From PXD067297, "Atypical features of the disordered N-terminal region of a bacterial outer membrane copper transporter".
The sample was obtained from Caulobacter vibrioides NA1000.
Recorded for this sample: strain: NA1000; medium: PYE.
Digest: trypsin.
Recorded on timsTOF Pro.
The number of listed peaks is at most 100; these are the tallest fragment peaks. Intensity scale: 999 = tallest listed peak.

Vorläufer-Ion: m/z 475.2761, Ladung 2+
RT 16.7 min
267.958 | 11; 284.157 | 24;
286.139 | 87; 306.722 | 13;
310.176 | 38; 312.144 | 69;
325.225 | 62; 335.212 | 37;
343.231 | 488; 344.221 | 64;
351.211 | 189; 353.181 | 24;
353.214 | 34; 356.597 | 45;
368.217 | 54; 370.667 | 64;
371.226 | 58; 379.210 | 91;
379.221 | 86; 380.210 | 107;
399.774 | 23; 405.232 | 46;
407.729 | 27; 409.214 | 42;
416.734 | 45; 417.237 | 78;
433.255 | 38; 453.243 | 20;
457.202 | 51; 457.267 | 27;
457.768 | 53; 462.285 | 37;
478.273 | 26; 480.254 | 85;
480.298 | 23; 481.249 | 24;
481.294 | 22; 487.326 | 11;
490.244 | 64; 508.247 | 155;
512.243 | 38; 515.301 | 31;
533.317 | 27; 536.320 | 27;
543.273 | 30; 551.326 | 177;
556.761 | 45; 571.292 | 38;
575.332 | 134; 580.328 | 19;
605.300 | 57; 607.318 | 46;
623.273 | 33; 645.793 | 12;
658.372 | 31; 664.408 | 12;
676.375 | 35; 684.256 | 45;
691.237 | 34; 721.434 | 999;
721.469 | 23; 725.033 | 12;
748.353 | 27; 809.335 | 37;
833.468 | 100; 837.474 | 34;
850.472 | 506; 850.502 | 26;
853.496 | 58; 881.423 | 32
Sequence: VEGIAHPVK (0.99)
Precursor error: -1.7 ppm | Matched intensity: 46% | Protein match: Histidinol-phosphate aminotransferase 1 (hisC1, Q9A671) | Position in protein: 19-27 | Taxon: Caulobacter vibrioides | Measured neutral mass: 948.538 Da | Order not shown by the fragments: P7-K9
Matched peaks: 286.139 is b3; 325.225 is y3-H2O; 343.231 is y3; 416.734 is y8-H2O 2+; 480.298 is y4; 551.326 is y5; 607.318 is b6; 664.408 is y6; 721.434 is y7; 850.472 is y8